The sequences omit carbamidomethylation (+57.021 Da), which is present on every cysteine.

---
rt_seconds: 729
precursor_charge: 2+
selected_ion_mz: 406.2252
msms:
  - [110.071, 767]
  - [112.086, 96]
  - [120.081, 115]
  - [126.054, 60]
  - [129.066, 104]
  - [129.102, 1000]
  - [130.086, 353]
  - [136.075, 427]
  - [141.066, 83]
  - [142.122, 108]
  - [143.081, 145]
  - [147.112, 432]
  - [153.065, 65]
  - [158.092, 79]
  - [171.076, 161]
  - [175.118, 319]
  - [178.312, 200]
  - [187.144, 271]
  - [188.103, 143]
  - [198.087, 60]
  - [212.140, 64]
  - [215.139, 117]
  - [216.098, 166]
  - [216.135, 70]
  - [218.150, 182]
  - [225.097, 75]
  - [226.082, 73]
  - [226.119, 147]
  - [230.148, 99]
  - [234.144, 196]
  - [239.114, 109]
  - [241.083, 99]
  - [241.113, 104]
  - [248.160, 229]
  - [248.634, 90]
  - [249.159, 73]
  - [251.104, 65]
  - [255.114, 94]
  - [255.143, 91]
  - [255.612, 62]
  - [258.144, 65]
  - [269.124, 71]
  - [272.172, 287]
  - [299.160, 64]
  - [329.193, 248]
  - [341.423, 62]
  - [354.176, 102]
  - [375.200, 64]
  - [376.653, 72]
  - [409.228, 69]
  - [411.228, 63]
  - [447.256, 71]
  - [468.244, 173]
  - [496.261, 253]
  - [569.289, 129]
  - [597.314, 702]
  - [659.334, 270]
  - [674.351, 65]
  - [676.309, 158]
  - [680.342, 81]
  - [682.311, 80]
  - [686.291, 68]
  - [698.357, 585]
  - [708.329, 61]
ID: ITTSHPR
Posterior probability: 0.99
Modified residues: none
Formula: C34H58N12O11
Calculated monoisotopic mass: 810.4348 Da
Precursor mass error: +1.3 ppm
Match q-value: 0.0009
Taxon: Homo sapiens
Observed mass: 810.436 Da
Marked peaks:
175.118	y1+
272.172	y2+
409.228	y3+
496.261	y4+
248.634	y4++
597.314	y5+
299.160	y5++
698.357	y6+
215.139	b2+
158.092	y1-NH3+
255.143	y2-NH3+
680.342	y6-H2O+
187.144	a2+
110.071	imm H
112.086	imm R-NH3

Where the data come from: Material from Homo sapiens was analysed. Sample conditions: strain: HEK293T; material: cells; genotype: control vector; treatment: control (empty vector); extract: anti-Flag immunoprecipitation. Digestion: trypsin. Recorded with HCD fragmentation (instrument: Orbitrap Fusion Lumos).